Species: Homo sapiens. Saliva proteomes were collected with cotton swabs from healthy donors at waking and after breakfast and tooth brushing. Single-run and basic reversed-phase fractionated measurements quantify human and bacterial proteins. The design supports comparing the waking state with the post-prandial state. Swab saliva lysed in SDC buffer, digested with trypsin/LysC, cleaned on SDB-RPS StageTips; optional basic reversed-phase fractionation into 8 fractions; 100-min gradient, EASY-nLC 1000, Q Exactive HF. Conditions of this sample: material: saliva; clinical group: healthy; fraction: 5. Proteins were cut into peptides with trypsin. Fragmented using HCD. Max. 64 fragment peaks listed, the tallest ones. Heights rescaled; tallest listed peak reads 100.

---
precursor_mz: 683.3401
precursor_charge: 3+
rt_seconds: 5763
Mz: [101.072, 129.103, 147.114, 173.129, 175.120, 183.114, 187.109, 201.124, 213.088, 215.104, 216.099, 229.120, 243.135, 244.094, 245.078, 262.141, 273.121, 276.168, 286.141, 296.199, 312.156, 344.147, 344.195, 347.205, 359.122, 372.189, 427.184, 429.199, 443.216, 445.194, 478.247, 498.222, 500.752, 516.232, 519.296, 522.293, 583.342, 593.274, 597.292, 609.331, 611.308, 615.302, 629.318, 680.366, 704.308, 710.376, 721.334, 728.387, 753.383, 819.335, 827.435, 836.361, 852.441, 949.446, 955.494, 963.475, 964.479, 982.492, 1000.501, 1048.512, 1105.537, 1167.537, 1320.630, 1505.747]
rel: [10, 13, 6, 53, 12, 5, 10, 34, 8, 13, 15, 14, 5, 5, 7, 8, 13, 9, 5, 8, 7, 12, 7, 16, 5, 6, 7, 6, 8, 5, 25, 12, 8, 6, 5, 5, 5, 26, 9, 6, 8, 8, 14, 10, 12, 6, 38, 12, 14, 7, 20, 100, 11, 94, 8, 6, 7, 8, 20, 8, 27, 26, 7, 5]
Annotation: Imm-Q (101.072); a2 (173.129); y1 (175.120); b2-H2O (183.114); internal VS (187.109); b2 (201.124); internal SQ (216.099); internal ID (229.120); internal LQ(deam) (243.135); internal DQ (244.094); internal Q(deam)D (245.078); internal SQG (273.121); y2 (276.168); internal DAV (286.141); b3-H2O (296.199); y3 (347.205); internal DQD (359.122); internal VSQG (372.189); internal LQ(deam)DA (429.199); internal SLQ(deam)D (445.194); y4 (478.247); y5 (593.274); b6-H2O (611.308); b6 (629.318); y6-NH3 (704.308); b7-H2O (710.376); y6 (721.334); b7 (728.387); y7-NH3 (819.335); y7 (836.361); y8 (949.446); b10-H2O (982.492); b10 (1000.501); y9 (1048.512); y10 (1105.537); y12 (1320.630)
Leading candidate: LSLQ(deam)DAVSQGVIDQDMATR
Confidence: very high, 99%
Molecular formula: C84H142N24O33S
Mass error: +4.5 ppm
Intensity explained: 72%
Protein: Desmoplakin (DSP, P15924)
Species: Homo sapiens
Residues whose order the peaks leave open: L1-S2, L3-A6, S8-Q9